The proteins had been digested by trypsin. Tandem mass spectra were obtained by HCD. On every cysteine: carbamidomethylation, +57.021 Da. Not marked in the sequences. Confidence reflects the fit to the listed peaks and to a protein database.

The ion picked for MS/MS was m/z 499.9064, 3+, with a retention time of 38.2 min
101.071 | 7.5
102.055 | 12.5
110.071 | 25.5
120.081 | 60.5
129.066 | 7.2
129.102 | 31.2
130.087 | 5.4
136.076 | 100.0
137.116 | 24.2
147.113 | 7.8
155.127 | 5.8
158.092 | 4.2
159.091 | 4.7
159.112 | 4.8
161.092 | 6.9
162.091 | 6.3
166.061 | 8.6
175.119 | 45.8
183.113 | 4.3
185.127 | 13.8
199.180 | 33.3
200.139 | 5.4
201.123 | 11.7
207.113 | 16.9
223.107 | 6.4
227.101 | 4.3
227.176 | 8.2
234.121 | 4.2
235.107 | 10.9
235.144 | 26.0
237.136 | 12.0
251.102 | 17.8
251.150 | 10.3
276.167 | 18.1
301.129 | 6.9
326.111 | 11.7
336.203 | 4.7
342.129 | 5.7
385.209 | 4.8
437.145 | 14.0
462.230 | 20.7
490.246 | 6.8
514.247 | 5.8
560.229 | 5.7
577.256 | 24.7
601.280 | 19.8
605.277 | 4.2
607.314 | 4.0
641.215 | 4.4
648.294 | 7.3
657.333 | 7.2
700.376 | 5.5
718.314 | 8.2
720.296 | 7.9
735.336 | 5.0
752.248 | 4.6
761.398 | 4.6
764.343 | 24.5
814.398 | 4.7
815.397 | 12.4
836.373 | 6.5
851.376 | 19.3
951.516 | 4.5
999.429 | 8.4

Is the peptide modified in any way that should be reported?
Yes, record deamidation on N9.

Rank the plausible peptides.
YVVHYTSAN(+0.98)GETR, 0.99

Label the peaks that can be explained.
175.119 = y1, 276.167 = y2, 462.230 = y4, 577.256 = y5, 648.294 = y6, 836.373 = y8, 999.429 = y9, 158.092 = y1-17, 223.107 = y4-17(2+), 560.229 = y5-17, 235.144 = a2, 336.203 = VVH internal, 102.055 = immonium E, 110.071 = immonium H, 136.076 = immonium Y

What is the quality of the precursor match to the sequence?
By calculation the m/z is 499.9038, which means an error of +5.2 ppm.

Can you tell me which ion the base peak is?
m/z 136.076 is identified as immonium Y, representing the immonium ion of tyrosine.